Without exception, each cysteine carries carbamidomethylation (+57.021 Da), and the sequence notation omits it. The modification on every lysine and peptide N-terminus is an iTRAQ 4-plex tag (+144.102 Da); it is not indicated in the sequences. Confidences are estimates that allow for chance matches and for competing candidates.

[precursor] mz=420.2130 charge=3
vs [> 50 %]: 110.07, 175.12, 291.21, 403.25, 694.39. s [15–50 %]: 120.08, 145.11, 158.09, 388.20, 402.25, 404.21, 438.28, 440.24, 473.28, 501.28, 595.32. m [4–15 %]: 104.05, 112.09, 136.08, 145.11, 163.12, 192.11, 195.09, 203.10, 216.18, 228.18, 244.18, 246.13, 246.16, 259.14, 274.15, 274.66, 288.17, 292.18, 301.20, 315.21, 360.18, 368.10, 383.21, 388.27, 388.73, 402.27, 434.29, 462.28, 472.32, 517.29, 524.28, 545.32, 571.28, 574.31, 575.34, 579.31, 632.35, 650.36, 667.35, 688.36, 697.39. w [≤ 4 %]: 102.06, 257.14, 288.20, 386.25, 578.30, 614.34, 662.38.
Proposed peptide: VCLGNMGHAR
Posterior probability: 0.99
Formula: C48[13C]3H87N18[15N]O14S2; Intensity explained: 34%; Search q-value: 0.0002; Precursor neutral mass: 1257.617 Da
Interpreted peaks:
104.05 imm M
110.07 imm H
112.09 imm R-NH3
145.11 tag ion
158.09 y1-NH3+
175.12 y1+
192.11 y3++
216.18 a1+
244.18 b1+
246.16 y2+
383.21 y3+
404.21 b2+
440.24 y4+
517.29 b3+
571.28 y5+
574.31 b4+
688.36 b5+

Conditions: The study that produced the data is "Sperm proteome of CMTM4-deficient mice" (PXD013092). The sample was sourced from Mus musculus. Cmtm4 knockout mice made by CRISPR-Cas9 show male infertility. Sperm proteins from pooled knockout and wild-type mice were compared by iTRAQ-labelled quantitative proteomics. Recorded for this sample: material: sperm; itraq mix: Cmtm4 knockout and wild type. Peptides were generated by digestion with trypsin. Acquired on Q Exactive.